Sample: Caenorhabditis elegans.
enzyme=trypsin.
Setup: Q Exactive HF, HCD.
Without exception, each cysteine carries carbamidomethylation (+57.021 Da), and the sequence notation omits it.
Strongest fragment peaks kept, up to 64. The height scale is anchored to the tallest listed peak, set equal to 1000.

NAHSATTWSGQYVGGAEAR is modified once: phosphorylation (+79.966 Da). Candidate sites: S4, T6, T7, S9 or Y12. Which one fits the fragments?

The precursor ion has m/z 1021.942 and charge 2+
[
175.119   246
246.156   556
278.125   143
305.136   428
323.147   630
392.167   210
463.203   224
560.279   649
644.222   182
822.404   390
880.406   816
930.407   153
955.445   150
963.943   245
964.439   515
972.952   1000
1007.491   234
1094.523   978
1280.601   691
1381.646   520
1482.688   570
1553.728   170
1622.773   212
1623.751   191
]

y14 at 1482.688 and y15 at 1553.728: consistent with S4, not with T6. When tested against y13 at 1381.646, y14 at 1482.688 and y15 at 1553.728, the placement at S4 holds and the placement at T7 does not. Placement on S4 fits y11 at 1094.523, y12 at 1280.601 and y14 at 1482.688; placement on S9 does not. The peptide is NAHS[Phospho]ATTWSGQYVGGAEAR; the site is S4.

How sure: 99%
Annotated peaks: 175.12 -> y1, 246.16 -> y2, 560.28 -> y6, 822.40 -> y8, 1007.49 -> y10, 1094.52 -> y11, 1280.60 -> y12, 1381.65 -> y13, 1482.69 -> y14, 1553.73 -> y15, 323.15 -> b3, 1622.77 -> y16-H3PO4, 880.41 -> y17-H3PO4(2+), 305.14 -> b3-H2O, 392.17 -> b4-H3PO4, 463.20 -> b5-H3PO4, 644.22 -> b6-H2O, 972.95 -> precursor-H3PO4(2+)